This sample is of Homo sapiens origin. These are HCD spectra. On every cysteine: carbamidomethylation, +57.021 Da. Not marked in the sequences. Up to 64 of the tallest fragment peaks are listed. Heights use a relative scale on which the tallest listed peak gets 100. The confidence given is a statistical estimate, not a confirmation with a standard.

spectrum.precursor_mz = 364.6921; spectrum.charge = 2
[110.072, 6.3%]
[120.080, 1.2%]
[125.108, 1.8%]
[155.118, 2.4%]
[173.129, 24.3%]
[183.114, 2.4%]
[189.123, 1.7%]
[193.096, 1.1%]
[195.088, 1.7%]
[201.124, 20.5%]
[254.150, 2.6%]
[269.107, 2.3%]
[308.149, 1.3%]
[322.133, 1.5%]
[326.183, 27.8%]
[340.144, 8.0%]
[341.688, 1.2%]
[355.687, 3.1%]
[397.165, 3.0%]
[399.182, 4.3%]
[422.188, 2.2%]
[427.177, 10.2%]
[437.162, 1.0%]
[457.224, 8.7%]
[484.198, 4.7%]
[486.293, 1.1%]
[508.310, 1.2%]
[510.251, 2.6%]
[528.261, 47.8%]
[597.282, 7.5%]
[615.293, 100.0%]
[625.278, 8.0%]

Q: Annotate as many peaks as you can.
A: 189.12: y2; 326.18: y3; 457.22: y4; 528.26: y5; 615.29: y6; 308.15: y6^2; 201.12: b2; 597.28: b6; 183.11: b2-H2O; 254.15: b3-H2O; 173.13: a2; 355.69: precursor-H2O^2; 195.09: internal HG; 269.11: internal MH; 340.14: internal AMH; 397.17: internal AMHG; 427.18: internal SAMH; 110.07: immonium H

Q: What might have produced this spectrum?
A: LSAMHGL (very strong)

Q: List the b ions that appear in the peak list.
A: b2 and b6.